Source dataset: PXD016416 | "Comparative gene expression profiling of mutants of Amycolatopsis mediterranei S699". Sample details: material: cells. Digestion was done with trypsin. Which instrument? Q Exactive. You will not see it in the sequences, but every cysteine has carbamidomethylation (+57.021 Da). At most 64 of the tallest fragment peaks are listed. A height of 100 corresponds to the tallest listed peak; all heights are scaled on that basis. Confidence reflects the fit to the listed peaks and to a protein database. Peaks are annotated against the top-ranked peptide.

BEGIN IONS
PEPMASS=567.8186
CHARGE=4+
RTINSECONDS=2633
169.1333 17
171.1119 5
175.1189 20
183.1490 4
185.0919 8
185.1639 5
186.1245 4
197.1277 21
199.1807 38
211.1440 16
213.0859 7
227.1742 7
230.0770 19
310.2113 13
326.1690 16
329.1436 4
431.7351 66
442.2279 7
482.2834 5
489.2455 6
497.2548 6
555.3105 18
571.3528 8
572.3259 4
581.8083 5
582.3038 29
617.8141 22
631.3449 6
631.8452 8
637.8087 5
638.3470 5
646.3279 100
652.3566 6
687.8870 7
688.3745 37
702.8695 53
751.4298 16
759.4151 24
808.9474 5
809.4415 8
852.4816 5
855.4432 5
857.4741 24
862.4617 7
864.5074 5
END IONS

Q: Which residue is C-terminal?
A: Residue: arginine (R).

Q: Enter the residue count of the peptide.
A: The peptide is 21 residues long.

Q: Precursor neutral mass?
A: In daltons, 2267.245, from (m/z − 1.00728) × 4.

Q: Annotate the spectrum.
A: 169.1333 is VP-CO internal, 171.1119 is LG internal, 175.1189 is y1, 197.1277 is VP internal, 199.1807 is a2, 227.1742 is b2, 230.0770 is DN internal, 310.2113 is PVL internal, 329.1436 is DNV internal, 431.7351 is y7^2, 442.2279 is IDNV internal, 489.2455 is y8^2, 555.3105 is b5, 582.3038 is y10^2, 617.8141 is y11^2, 637.8087 is y12-NH3^2, 646.3279 is y12^2, 652.3566 is b6, 702.8695 is y13^2, 751.4298 is b7, 759.4151 is y14^2, 808.9474 is y15^2, 857.4741 is y16^2, 862.4617 is y7, 864.5074 is b8

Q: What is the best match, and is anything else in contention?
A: LIDNVPVLLGASVDHPARPER [confident, 99%]

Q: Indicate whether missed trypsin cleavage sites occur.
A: Zero.

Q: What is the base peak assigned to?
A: mz=646.3279; ion=y12^2; description=the last 12 residues (GASVDHPARPER), charge 2+

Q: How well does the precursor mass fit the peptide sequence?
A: theoretical_mz=567.8169; error=+2.9 ppm.